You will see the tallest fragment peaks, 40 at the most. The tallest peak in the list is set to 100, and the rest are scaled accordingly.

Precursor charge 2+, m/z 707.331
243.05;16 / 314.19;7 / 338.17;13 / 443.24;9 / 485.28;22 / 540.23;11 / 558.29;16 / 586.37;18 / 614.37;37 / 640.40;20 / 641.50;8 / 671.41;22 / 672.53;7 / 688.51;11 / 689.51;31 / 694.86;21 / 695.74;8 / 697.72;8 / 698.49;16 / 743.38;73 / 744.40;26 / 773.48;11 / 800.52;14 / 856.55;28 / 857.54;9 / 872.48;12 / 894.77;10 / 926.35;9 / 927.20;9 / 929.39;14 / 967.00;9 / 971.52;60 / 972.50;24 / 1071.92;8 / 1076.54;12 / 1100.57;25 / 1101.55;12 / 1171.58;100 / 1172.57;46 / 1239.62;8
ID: LEAEDIEEFYR, 99%
Formula: C63H92N14O23 | Calculated monoisotopic mass: 1412.6460 Da | Share of listed intensity explained: 79% | Cleavages seen: 9 of 10 | Residues whose order the peaks leave open: L1-E2
Identified fragments: 243.05 (b2+) | 314.19 (b3+) | 338.17 (y2+) | 443.24 (b4+) | 485.28 (y3+) | 540.23 (b5-H2O+) | 558.29 (b5+) | 586.37 (y9++) | 614.37 (y4+) | 671.41 (b6+) | 672.53 (b6+ M+1) | 698.49 (precursor-H2O++) | 743.38 (y5+) | 744.40 (y5+ M+1) | 800.52 (b7+) | 856.55 (y6+) | 857.54 (y6+ M+1) | 929.39 (b8+) | 971.52 (y7+) | 972.50 (y7+ M+1) | 1076.54 (b9+) | 1100.57 (y8+) | 1101.55 (y8+ M+1) | 1171.58 (y9+) | 1172.57 (y9+ M+1) | 1239.62 (b10+)

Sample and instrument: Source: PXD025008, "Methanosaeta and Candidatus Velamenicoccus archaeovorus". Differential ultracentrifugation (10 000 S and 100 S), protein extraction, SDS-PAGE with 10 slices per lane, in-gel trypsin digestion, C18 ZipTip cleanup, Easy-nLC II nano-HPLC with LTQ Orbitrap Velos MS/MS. Sample details: run type: fraction series; organism: Methanosaeta and Candidatus Velamenicoccus archaeovorus (enrichment culture); material: cells; medium: methanogenic medium with limonene as carbon source; extract: 10 000 S pellet (10kS cells); fraction: gel slice 01. Proteins were subjected to digestion with trypsin. These are CID spectra acquired on LTQ Orbitrap Velos. Expect fragment mass errors of up to 0.5 m/z.